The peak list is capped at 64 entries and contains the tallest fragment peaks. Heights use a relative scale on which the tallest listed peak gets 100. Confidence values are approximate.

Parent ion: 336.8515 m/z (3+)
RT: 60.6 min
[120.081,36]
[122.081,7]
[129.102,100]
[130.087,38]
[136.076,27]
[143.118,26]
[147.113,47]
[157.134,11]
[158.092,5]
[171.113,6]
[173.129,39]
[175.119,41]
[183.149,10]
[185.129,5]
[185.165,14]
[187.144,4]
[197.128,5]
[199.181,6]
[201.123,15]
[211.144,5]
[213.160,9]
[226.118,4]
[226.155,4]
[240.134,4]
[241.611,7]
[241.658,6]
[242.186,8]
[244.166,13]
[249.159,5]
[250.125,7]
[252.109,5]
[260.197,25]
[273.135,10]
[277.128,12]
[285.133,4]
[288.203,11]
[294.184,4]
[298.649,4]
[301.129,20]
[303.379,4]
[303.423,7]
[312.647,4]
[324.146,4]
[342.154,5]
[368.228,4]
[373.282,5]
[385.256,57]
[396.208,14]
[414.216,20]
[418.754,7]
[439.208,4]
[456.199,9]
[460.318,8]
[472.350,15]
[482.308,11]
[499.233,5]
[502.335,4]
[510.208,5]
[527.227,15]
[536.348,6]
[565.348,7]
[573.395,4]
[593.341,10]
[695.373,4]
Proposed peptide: GFHNAPPLR, confident, 99%
Error: +2.5 ppm
Observed mass: 1007.533 Da
Order not fixed by the main ion series: G1-H3
Peak assignments: 175.119 -> y1; 288.203 -> y2; 385.256 -> y3; 482.308 -> y4; 241.658 -> y4 2+; 342.154 -> b3; 456.199 -> b4; 312.647 -> b6 2+; 158.092 -> y1-NH3; 368.228 -> y3-NH3; 324.146 -> b3-H2O; 510.208 -> b5-NH3; 120.081 -> imm(F)

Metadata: Cleaved with trypsin. Fragmentation type: HCD.